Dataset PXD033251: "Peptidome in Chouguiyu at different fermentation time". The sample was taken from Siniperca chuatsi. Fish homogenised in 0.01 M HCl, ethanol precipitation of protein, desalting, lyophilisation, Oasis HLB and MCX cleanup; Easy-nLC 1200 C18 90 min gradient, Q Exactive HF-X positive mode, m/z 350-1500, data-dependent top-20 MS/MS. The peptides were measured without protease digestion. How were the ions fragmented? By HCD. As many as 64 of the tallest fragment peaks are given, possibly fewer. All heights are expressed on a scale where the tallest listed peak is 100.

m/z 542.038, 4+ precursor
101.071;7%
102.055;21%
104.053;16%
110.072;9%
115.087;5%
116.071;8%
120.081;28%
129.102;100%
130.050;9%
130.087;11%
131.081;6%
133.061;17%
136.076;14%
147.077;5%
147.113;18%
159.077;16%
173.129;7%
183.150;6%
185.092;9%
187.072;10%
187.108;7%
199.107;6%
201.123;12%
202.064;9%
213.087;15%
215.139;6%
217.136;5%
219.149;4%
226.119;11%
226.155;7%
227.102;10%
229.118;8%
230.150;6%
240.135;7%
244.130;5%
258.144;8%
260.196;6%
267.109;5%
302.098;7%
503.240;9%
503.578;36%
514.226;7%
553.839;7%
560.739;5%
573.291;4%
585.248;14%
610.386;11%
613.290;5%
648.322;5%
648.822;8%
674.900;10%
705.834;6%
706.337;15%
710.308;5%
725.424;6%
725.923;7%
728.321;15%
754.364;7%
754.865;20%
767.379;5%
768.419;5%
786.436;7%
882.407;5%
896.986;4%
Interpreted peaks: 147.113 [y1 +K], 260.196 [y2 +L], 553.839 [y9²⁺], 610.386 [y10²⁺ +I], 674.900 [y11²⁺ +E], 725.424 [y12²⁺ +T], 896.986 [y15²⁺ +PDM], 130.050 [b1 +(ac)-S], 585.248 [b5], 129.102 [y1-H2O], 130.087 [y1-NH3], 227.102 [b4-NH3²⁺], 102.055 [a1], 104.053 [imm. M], 120.081 [imm. F], 725.923 [y12²⁺ 13C]
Putative IDs:
  (ac)-SDKPDMTEIARFDKTKLK (confidence 0.99)
Share of listed intensity explained: 40%; Cleavages seen: 9 of 17; Protein match: Thymosin beta (A0A8T9JBE4); Location: 2-19; Precursor neutral mass: 2164.123 Da